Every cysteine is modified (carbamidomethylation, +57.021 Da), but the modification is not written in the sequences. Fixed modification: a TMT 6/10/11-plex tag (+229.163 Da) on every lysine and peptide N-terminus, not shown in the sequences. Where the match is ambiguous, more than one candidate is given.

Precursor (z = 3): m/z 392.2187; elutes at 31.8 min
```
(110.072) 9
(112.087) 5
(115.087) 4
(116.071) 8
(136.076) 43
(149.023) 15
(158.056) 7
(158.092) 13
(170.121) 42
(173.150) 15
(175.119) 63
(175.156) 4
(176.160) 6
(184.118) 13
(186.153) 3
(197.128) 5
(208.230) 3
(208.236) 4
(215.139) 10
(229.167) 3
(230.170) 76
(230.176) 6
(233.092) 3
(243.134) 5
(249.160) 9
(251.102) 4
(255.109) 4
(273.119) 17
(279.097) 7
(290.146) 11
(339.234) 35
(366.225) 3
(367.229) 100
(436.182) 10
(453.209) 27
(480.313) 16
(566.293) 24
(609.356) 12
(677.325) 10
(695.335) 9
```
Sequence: HLELYDR, confident
Elemental formula: C50[13C]4H84N13[15N]O15
Monoisotopic mass: 1173.6345 Da
Error: -0.2 ppm
Backbone bonds with an ion: 6 of 6
Source protein: U3 small nucleolar RNA-associated protein 15 homolog (UTP15, Q8TED0)
Residues: 360-366
Residues whose order the peaks leave open: none
Peak labels: 110.07 (H immonium); 112.09 (R-NH3 immonium); 136.08 (Y immonium); 158.09 (y1-NH3); 175.12 (y1); 184.12 (b1++); 215.14 (internal LE-CO); 230.17 (cleaved tag); 243.13 (internal LE); 251.10 (internal YD-CO); 273.12 (y2-NH3); 279.10 (internal YD); 290.15 (y2); 339.23 (a1); 367.23 (b1); 436.18 (y3-NH3); 453.21 (y3); 480.31 (b2); 566.29 (y4); 609.36 (b3); 677.33 (y5-H2O); 695.34 (y5)

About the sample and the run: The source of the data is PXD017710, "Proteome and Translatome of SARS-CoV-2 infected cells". The sample analysed here came from Homo sapiens. Experimental condition: run type: fraction series; material: cells; fraction: 2. Digest: trypsin. Note that the data were acquired on Q Exactive HF with HCD fragmentation.